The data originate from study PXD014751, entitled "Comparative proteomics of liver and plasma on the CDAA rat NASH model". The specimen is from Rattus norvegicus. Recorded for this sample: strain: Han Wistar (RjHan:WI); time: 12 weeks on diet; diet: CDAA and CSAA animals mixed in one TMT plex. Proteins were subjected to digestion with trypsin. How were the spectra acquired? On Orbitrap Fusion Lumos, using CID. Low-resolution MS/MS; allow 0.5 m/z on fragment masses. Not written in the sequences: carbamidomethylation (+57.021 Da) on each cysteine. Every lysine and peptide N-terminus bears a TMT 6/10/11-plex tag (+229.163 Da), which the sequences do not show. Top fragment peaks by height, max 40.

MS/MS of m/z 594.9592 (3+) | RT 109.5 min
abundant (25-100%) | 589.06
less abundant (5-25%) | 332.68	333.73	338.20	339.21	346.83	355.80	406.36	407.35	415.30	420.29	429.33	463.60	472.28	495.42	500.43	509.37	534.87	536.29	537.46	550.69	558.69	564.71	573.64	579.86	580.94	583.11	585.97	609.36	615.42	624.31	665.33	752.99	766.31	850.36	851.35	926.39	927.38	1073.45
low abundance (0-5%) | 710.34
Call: LEHTFCTETRPY - 0.99
Chemical formula: C76[13C]4H120N19[15N]O24S | Theoretical neutral mass: 1781.8610 Da | Mass error: -2.9 ppm | Explained intensity: 56% | Measured neutral mass: 1781.856 Da | Termini: one end was not made by the enzyme
Identified fragments: b4²⁺ = 355.80; b5²⁺ = 429.33; y7²⁺ = 463.60; b2 = 472.28; b6-H2O²⁺ = 500.43; b6²⁺ = 509.37; y4 = 536.29; precursor-H2O³⁺ = 589.06; b3 = 609.36; b8-H2O²⁺ = 615.42; b8²⁺ = 624.31; y5 = 665.33; b4 = 710.34; b10²⁺ = 752.99; y6 = 766.31; y7 = 926.39; y7 isotope = 927.38; y8 = 1073.45